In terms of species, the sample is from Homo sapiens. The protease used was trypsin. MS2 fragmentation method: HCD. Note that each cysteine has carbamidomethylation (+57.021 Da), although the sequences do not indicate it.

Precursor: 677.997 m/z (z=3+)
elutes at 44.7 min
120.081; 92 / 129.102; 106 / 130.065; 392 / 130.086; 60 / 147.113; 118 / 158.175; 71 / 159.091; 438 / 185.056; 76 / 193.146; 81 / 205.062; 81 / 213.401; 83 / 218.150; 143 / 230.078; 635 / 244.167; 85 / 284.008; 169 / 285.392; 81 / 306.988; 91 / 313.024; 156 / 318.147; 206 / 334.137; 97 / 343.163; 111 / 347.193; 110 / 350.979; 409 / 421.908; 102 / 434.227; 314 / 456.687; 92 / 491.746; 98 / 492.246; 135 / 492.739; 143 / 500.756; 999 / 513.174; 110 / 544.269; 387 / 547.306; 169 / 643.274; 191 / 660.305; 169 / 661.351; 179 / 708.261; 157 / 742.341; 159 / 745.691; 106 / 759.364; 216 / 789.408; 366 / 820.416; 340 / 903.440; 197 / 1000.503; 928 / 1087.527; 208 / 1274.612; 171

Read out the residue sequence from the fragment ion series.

Precursor: m/z 677.997; charge: 3+; neutral mass: 2030.969 Da.

y ions: C-terminus first, starting mass water plus a proton (19.018):
y1 147.113: +128.095 = K
y2 218.150: +71.037 = A
y3 347.193: +129.043 = E
y4 434.227: +87.034 = S
y5 547.306: +113.079 = L/I
y6 661.351: +114.045 = N
y7 789.408: +128.057 = Q
y8 903.440: +114.032 = N
y9 1000.503: +97.063 = P
y10 1087.527: +87.024 = S
From the end of the y ladder to the whole peptide (MH+): 944.45 = a stretch that the mass alone does not identify

Stepping through the b ions from the N-terminus, beginning from a proton (1.007):
b2 230.078: +229.071 = a gap consistent with D + N
b3 343.163: +113.085 = L/I
b ion 660.305: +317.142 = a stretch that the mass alone does not identify
b ion 759.364: +99.059 = V

Given the precursor mass, the b ion at 759.364 and the y ion at 1087.527 break bonds that are 186.09 apart: W

Reading, N- to C-terminus: [gap 229.071]L[gap 317.142]VWSPNQNLSEAK (unresolved stretches are given as masses). L is written for L/I.

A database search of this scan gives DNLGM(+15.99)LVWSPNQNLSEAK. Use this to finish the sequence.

- DN: calculated 229.070, observed 229.071
- GM(+15.99)L: calculated 317.141, observed 317.142
Whole peptide: calculated 2030.973 Da, measured 2030.969.

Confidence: 99%
Interpreted peaks:
500.76  y9^2
1000.50  y9
230.08  b2
159.09  immonium W
544.27  y10^2
789.41  y7
434.23  y4
759.36  b7
1087.53  y10
318.15  internal LGM(+15.99)
903.44  y8
643.27  b6-NH3
661.35  y6
547.31  y5
660.31  b6
742.34  b7-NH3
218.15  y2
492.25  y9-NH3^2
147.11  y1
343.16  b3
347.19  y3
129.10  y1-H2O
491.75  y9-H2O^2
130.09  y1-NH3